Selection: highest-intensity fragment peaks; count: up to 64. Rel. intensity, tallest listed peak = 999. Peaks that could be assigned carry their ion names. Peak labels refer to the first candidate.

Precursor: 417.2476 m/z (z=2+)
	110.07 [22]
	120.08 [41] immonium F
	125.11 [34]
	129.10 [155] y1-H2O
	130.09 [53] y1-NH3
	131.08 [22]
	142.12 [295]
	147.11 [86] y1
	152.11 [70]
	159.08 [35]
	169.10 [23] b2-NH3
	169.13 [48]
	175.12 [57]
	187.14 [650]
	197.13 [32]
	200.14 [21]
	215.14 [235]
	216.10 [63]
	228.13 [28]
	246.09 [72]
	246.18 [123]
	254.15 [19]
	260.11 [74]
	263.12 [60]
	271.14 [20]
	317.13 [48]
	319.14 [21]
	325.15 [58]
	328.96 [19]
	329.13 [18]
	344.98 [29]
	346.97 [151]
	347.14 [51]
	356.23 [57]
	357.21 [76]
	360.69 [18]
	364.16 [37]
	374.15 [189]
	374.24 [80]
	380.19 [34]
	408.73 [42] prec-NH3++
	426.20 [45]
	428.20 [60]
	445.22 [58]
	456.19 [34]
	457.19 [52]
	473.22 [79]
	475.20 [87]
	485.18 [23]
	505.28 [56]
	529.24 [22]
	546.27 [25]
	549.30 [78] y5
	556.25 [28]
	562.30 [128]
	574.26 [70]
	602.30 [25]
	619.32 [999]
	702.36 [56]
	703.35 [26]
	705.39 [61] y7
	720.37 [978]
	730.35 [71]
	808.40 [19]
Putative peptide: KGVPTGFK
Est. probability: 90%
PTMs: none; Share of listed intensity explained: 8%; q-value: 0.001; Protein match: C-1-tetrahydrofolate synthase, cytoplasmic (A0A0F7SN47); Protein positions: 903-910; Taxon: Phaffia rhodozyma; Neutral mass: 832.481 Da; Stretches of unproven order: G2-V3, P4-F7

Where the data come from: The sample was sourced from Phaffia rhodozyma. Sample conditions: strain: CBS 6938; genotype: wild type; material: cells; time: 12 h culture; extract: K-ε-GG ubiquitin remnant peptide enrichment. Digestion of the proteins employed trypsin. Acquisition: HCD on Q Exactive HF-X.